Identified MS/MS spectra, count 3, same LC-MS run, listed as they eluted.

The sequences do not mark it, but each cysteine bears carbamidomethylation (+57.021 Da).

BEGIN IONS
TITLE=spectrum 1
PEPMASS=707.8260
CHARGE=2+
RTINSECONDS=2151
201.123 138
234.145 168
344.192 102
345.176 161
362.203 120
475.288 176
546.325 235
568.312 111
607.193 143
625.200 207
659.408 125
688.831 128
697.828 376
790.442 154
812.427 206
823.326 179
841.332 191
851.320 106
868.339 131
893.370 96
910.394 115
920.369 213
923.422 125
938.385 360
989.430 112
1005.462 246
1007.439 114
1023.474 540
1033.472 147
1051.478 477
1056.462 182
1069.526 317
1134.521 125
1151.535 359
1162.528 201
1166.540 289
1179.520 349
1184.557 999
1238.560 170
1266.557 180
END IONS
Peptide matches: {"EVDEQMLAIQSK + an aluminium ion in place of three protons (+23.958 Da) (site open)": "90%"}
Peak labels: a2 201.123, y2 234.145, y3-18 344.192, y3-17 345.176, y3 362.203, y4 475.288, y5 546.325, b5-18 607.193, b5 625.200, y6 659.408, y7 790.442, b7-18 851.320

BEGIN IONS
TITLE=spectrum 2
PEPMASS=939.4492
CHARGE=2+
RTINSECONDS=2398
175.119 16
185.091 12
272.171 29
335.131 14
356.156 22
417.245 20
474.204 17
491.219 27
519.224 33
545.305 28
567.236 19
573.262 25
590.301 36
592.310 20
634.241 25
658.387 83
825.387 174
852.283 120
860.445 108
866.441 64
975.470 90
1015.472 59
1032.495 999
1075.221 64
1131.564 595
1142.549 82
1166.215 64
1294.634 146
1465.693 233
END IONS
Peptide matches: {"IDPSGNYVGDSDLQLER": "99%"}
Peak labels: y1 175.119, int(PS) 185.091, int(PSGN) 356.156, y3 417.245, y4 545.305, b6-17 567.236, y5 658.387, y15^2+ 825.387, y7 860.445, y8 975.470, y9-17 1015.472, y9 1032.495, y10 1131.564, y11 1294.634, y13 1465.693

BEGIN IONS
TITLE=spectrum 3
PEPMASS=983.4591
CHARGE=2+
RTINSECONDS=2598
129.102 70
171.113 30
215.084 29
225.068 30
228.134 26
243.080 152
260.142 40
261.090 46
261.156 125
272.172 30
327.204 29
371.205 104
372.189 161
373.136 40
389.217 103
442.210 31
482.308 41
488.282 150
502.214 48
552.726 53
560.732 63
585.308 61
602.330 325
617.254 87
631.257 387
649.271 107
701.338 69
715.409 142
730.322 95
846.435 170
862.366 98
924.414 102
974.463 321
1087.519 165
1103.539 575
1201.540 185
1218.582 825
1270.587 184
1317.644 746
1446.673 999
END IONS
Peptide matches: {"(+26.02)-M(+15.99)SMKEVDEQMLNVQNK": "90%"}
Peak labels: y1-18 129.102, int(LN) 228.134, b2-18 243.080, int(MK) 260.142, b2 261.090, y2 261.156, int(LNV) 327.204, y3-18 371.205, y3-17 372.189, int(DEQ) 373.136, y3 389.217, y4 488.282, b4-18 502.214, b9^2+ 560.732, y5-17 585.308, y5 602.330, b10-18^2+ 617.254, b5-18 631.257, b5 649.271, y6 715.409, b6-18 730.322, y7 846.435, prec-18^2+ 974.463, y9 1103.539, y10-17 1201.540, y10 1218.582, y11 1317.644, y12 1446.673

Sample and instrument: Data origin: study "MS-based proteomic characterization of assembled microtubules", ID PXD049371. The sample material stems from Bos taurus. The study examines whether GDP-tubulin can assemble into microtubules. Proteomics compares the protein content of tubulin purified from bovine brain (Total) with microtubules grown from stable GMPCPP seeds in the presence of GDP-tubulin or GTP-tubulin. Microtubules pelleted, depolymerized, seeds removed; supernatant or tubulin stacked in NuPAGE gel, in-gel trypsin digestion; nanoLC C18 60 min gradient, Q Exactive HF MS/MS. The sample: material: purified brain tubulin; treatment: none (purified tubulin). The peptides come from proteins digested with trypsin. The instrument was Q Exactive HF.